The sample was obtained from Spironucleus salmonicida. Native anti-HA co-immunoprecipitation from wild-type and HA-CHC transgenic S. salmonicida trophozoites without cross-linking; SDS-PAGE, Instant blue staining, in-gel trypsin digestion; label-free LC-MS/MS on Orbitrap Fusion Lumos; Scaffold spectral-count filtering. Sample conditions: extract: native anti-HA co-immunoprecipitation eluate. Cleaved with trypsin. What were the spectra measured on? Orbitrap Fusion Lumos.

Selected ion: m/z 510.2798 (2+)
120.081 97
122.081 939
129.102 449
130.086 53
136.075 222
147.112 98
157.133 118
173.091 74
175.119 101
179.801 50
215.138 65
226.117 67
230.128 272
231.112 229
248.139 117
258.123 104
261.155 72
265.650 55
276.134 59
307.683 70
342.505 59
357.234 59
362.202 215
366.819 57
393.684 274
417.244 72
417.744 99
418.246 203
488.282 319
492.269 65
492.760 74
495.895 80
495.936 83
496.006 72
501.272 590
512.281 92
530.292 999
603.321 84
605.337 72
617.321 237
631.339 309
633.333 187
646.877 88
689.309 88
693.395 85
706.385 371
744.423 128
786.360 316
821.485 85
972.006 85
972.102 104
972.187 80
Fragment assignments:
y(1)+ 147.11
y(2)+ 261.16
y(3)+ 362.20
y(5)+ 530.29
y(5)++ 265.65
y(6)+ 631.34
y(7)+ 744.42
b(2)+ 276.13
y(1)-H2O+ 129.10
y(1)-NH3+ 130.09
y(5)-H2O+ 512.28
b(2)-H2O+ 258.12
a(2)+ 248.14
prec-H2O++ 501.27
imm F 120.08
Best candidate: QFLTPATNK
Confidence: 99%
Modifications: none; Intensity explained: 38%; Bond coverage: 6 of 8; Observed mass: 1018.545 Da